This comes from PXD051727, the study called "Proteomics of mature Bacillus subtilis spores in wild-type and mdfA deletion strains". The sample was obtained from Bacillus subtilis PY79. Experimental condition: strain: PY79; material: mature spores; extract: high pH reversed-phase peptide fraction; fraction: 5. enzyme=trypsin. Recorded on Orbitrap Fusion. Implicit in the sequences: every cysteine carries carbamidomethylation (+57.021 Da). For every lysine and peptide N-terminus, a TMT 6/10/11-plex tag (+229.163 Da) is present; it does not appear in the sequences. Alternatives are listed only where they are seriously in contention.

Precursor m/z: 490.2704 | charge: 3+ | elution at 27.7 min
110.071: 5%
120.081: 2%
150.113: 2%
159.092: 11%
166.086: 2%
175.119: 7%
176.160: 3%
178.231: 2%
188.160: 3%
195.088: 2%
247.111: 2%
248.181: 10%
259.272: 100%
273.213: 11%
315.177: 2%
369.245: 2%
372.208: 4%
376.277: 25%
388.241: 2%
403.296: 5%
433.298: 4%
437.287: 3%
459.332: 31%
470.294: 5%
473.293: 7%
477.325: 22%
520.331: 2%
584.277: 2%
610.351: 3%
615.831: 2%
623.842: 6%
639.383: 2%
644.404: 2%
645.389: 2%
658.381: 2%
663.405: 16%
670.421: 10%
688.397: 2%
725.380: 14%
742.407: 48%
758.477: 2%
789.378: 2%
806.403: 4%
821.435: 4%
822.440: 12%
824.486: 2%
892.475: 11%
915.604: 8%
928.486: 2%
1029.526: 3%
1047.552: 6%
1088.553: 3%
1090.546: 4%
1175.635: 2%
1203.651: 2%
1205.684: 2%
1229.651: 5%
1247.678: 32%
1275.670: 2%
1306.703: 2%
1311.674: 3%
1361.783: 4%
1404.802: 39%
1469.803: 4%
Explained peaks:
imm(W): 159.092
y1: 376.277
a2: 459.332
b2-17: 470.294
y2: 477.325
y3-18: 645.389
y3: 663.405
b5-64: 742.407
b5-17: 789.378
b5: 806.403
b6-64: 928.486
b7-64: 1029.526
Candidate: RTM[Oxidation]GDWTK (confidence 0.90)
Mods: oxidation on M3
Chemical formula: C58[13C]8H107N15[15N]2O18S
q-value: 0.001
From protein: D-alanyl-D-alanine carboxypeptidase DacF (dacF, P38422)
Order not shown by the fragments: R1-D5